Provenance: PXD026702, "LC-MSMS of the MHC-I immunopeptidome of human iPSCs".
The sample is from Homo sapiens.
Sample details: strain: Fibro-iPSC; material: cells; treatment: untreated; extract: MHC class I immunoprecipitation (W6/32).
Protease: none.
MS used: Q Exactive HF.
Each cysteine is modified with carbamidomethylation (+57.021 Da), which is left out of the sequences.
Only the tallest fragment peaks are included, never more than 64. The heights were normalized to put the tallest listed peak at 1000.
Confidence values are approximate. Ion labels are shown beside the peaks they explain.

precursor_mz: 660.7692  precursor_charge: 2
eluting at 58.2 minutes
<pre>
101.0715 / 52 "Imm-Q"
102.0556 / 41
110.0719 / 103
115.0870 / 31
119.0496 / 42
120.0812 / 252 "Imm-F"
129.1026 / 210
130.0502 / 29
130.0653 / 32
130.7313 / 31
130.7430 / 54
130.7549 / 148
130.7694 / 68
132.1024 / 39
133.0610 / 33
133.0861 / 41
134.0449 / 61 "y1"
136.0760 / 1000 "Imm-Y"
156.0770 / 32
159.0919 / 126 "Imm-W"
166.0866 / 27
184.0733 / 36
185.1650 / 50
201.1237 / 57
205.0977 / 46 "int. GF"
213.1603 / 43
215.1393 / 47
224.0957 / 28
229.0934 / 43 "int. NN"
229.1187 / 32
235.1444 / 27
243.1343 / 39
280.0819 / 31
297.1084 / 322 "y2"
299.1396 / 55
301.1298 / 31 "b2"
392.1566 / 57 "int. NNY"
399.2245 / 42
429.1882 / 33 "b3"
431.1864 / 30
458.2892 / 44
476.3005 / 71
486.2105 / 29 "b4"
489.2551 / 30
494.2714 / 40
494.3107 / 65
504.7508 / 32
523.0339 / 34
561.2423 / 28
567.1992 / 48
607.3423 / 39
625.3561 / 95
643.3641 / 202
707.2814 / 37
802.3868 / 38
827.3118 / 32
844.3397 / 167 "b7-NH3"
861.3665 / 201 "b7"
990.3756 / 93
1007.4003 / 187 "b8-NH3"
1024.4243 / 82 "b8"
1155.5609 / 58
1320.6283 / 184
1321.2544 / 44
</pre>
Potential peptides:
* WNQGFNNYYD: 99%
Mods: none
Formula: C61H73N15O19
Calculated monoisotopic mass: 1319.5207 Da
Precursor mass error: +2.4 ppm
Matched intensity: 50%
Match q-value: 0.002
Species: Homo sapiens
Residues the ladder does not order: W1-N2, F5-N7